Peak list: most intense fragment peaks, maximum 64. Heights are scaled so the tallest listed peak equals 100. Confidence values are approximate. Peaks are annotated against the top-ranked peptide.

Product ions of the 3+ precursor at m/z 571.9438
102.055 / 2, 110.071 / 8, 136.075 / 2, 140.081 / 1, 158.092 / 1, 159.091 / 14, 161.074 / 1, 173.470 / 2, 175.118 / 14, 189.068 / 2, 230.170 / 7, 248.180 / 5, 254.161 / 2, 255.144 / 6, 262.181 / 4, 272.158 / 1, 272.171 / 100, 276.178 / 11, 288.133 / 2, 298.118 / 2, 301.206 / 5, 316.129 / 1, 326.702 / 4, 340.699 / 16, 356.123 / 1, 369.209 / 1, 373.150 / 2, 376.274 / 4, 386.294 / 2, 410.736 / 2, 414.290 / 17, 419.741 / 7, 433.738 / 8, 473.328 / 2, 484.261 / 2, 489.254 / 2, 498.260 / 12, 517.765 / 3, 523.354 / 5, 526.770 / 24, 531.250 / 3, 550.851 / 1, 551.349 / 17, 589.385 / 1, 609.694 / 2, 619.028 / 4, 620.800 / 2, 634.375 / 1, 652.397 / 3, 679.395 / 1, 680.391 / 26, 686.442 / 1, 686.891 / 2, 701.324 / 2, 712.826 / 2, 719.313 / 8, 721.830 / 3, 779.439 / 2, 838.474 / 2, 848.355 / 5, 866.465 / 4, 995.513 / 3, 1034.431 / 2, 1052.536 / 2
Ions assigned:
  272.171 y2
  680.391 b4
  526.770 b7++
  414.290 b2
  551.349 b3
  340.699 b4++
  175.118 y1
  159.091 imm(W)
  498.260 b6++
  276.178 b3++
  719.313 y7
  433.738 b5++
  110.071 imm(H)
  230.170 cleaved tag
  255.144 y2-NH3
  523.354 a3
  301.206 b1
  848.355 y8
  866.465 b5
  652.397 a4
  517.765 b7-H2O++
  995.513 b6
  531.250 y5
  721.830 b11++
  1034.431 y9
  620.800 b9++
  254.161 y2-H2O
  298.118 int EW-H2O
  386.294 a2
  712.826 b11-H2O++
  838.474 a5
  373.150 int WEG
  102.055 imm(E)
  1052.536 b7
  489.254 b6-H2O++
  288.133 int EW-CO
  189.068 int GM
  158.092 y1-NH3
  316.129 int EW
  161.074 int GM-CO
Sequence: [TMT6plex]-ALHEWEGMGSDPR (99%)
Modifications: a TMT 6/10/11-plex tag on the N-terminus
Molecular formula: C71[13C]4H113N20[15N]O23S
Precursor mass error: -2.8 ppm
Bond coverage: 11 of 12
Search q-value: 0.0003
Protein match: Acyl-CoA thioesterase-like protein (CTHT_0014910, G0S1V0)
Residues: 257-269
Taxon: Chaetomium thermophilum
Stretches of unproven order: S10-D11

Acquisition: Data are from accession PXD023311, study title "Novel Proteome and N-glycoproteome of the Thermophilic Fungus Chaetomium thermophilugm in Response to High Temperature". Organism: Thermochaetoides thermophila. The digesting enzyme was trypsin. Acquisition details: instrument Q Exactive Plus, fragmentation HCD.